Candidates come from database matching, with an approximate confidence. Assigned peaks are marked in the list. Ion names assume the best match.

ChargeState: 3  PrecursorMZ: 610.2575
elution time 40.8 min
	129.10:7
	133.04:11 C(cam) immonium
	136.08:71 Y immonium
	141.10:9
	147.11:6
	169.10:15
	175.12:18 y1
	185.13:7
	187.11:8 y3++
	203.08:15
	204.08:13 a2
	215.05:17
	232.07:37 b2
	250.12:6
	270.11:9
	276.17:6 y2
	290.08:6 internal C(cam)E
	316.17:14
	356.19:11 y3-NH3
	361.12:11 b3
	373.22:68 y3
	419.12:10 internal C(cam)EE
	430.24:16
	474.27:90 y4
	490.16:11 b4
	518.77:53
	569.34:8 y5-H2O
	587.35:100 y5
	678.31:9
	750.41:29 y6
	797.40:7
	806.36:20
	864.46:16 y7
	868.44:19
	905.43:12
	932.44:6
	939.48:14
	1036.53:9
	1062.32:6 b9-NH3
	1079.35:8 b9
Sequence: AC(cam)EEC(cam)NSNNYLTPTR (99%)
Mods: carbamidomethylation on C2 and carbamidomethylation on C5 | Elemental formula: C72H113N23O29S2 | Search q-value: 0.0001 | Protein: VSP with INR (GL50803_0014586, A0A644F893) | Protein's organism: Giardia intestinalis | Observed mass: 1827.751 Da

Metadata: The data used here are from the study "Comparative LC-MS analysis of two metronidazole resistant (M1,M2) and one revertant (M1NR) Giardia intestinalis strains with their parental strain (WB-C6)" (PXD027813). Sample species: Giardia lamblia ATCC 50803. The sample: material: trophozoite cells; medium: TYI-S-33; strain: WB-C6; genotype: parental, metronidazole sensitive. Enzyme used for proteolysis: trypsin. How were the spectra acquired? On Q Exactive Plus, using HCD.